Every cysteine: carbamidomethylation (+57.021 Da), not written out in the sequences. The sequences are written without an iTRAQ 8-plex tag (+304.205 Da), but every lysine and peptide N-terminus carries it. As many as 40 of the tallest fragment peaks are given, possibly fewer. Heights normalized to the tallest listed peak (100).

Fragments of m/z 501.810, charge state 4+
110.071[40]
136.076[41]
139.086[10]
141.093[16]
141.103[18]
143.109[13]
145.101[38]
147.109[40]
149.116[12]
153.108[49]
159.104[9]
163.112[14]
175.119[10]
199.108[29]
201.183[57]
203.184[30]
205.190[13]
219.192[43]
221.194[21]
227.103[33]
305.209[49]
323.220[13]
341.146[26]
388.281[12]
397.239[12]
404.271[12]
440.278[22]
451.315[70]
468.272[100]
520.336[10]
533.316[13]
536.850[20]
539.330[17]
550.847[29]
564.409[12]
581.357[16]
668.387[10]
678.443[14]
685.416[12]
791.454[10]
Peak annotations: y1 +K (451.315), y3 +NL (678.443), b1 +Y (468.272), b2 +I (581.357), b3 +S (668.387), b4(2+) +K (550.847), a1 (440.278), int(PEN) (341.146), Y immonium (136.076), tag ion (305.209)
Possible sequences: {"YISKPENLK": "99%"}
Elemental formula: C71[13C]21H154N21[15N]3O24
Monoisotopic mass: 2003.2183 Da
Bonds covered: 6 of 8
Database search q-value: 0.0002
Observed mass: 2003.211 Da
Residues the ladder does not order: P5-E6, N7-L8

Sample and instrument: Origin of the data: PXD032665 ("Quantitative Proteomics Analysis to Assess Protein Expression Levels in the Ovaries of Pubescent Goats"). Derived from Capra hircus. The study compares ovarian protein abundance between prepubertal and pubertal goats of an indigenous breed to find proteins linked to puberty onset. Left ovaries from three prepubertal and three pubertal goats were labelled with iTRAQ, pooled and analysed together by LC-MS/MS. Conditions of this sample: strain: Anhui white goat; material: ovary; itraq mix: prepubertal and pubertal ovaries. Digestion enzyme: trypsin. MS instrument: Q Exactive HF.